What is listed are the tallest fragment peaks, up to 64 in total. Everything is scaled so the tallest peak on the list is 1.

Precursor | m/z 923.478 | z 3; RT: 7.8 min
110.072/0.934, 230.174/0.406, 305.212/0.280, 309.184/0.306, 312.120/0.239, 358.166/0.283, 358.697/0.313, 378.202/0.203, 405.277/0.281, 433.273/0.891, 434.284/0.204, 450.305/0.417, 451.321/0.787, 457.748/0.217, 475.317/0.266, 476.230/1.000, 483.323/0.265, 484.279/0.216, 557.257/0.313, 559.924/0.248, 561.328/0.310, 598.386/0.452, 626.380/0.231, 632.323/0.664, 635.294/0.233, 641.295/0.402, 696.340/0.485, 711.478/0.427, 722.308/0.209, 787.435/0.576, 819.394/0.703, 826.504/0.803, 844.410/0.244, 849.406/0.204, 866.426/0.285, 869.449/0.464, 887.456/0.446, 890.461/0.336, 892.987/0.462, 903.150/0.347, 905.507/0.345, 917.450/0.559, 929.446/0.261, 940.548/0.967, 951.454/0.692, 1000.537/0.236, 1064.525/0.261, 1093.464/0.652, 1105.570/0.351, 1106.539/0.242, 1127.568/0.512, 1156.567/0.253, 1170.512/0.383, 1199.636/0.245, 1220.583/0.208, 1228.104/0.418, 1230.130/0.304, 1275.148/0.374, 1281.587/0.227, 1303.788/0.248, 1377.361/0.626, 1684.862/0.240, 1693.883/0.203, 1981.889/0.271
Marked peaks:
Imm-H: 110.072
whole tag: 305.212
a1: 405.277
b1: 433.273
y1: 451.321
b2: 561.328
y2: 598.386
y3: 711.478
b4-NH3: 819.394
y4: 826.504
b5-CH4SO: 887.456
y5: 940.548
b5: 951.454
b6-CH4SO: 1000.537
b6: 1064.525
b8-CH4SO: 1199.636
Proposed sequence: [TMTpro]-QQM[Oxidation]QDIQAEIDAHNDIFK[TMTpro] (near certain)
Formula: C107[13C]14H192N28[15N]4O39S
Bond coverage: 9 of 17
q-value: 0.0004
Order not fixed by the main ion series: M3-D5, Q7-H13

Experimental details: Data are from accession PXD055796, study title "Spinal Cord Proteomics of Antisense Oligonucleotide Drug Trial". Species: Homo sapiens. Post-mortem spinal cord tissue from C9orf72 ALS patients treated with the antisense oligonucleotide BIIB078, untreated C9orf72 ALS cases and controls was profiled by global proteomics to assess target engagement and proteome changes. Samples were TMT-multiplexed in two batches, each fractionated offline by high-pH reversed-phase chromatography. Recorded for this sample: run type: fraction series; material: spinal cord tissue; extract: high-pH reversed-phase peptide fraction; fraction: 57. Enzyme: trypsin. Spectra from Orbitrap Astral, fragmentation method HCD.